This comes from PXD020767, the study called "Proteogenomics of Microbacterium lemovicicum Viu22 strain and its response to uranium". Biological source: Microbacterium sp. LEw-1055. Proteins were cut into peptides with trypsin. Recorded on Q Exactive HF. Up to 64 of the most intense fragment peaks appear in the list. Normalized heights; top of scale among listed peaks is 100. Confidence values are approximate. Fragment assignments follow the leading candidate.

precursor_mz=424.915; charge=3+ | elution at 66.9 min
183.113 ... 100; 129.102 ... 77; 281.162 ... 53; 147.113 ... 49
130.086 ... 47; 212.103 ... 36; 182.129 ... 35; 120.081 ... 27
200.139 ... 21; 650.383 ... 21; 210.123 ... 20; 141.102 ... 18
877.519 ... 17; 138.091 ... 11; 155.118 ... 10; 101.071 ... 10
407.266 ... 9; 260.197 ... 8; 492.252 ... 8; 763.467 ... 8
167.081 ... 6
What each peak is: 101.071: a1+, 120.081: F immonium, 129.102: y1-H2O+, 130.086: y1-NH3+, 147.113: y1+, 200.139: a2+, 210.123: b2-H2O+, 212.103: internal PN, 260.197: y2+, 281.162: b3-H2O+, 407.266: y3+, 492.252: b5-H2O+, 650.383: y5+, 763.467: y6+, 877.519: y7+
Peptide matches:
- QVAPNLDKFLK 0.99
Modified residues: none
Molecular formula: C59H97N15O16
Explained intensity: 69%
Residues whose order the peaks leave open: Q1-P4, D7-K8